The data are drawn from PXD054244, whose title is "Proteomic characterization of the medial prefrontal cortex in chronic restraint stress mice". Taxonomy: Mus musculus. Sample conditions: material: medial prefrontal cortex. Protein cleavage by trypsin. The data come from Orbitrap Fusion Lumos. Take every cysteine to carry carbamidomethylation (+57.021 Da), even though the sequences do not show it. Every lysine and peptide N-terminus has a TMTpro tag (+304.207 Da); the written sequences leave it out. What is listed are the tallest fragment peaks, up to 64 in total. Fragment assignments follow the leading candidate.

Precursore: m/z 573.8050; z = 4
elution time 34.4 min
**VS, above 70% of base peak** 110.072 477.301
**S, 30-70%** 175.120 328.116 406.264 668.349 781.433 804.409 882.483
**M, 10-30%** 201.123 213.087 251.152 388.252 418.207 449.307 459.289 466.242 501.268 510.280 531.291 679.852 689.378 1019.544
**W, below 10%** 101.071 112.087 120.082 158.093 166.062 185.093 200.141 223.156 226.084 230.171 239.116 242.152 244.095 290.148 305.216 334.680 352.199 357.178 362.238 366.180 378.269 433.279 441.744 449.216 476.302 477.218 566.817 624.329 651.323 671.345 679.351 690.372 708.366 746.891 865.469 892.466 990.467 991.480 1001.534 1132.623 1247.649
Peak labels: y1 (175.120) | y2 (290.148) | y3 (418.207) | y4 (531.291) | y5 (668.349) | y5(2+) (334.680) | y6 (781.433) | y7 (882.483) | y7(2+) (441.744) | y8 (1019.544) | y8(2+) (510.280) | y9 (1132.623) | y9(2+) (566.817) | y10 (1247.649) | y10(2+) (624.329) | b1 (406.264) | b2 (477.301) | b4 (689.378) | b5 (804.409) | y1-17 (158.093) | y5-17 (651.323) | y8-18 (1001.534) | y8-18(2+) (501.268) | y11-18(2+) (679.351) | y11-17(2+) (679.852) | b2-18 (459.289) | a1 (378.269) | a2 (449.307) | int. PD-28 (185.093) | int. PD (213.087) | int. LH-28 (223.156) | int. HT (239.116) | int. LQ (242.152) | int. QD (244.095) | int. LH (251.152) | int. PDD (328.116) | int. LHT (352.199) | int. DLQ (357.178) | int. DLH (366.180) | imm. Q (101.071) | imm. H (110.072) | imm. R-17 (112.087) | whole tag (305.216)
Putative peptide: TAPDDLQDLHTLHLQDR (prob. 0.99)
PTMs: only the fixed ones; Formula: C92[13C]7H159N27[15N]2O33; Calculated mass: 2291.1831 Da; Precursor error: +3.4 ppm; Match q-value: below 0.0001; Organism: Mus musculus; Precursor neutral mass: 2291.191 Da; Residues whose order the peaks leave open: P3-D4, L6-Q7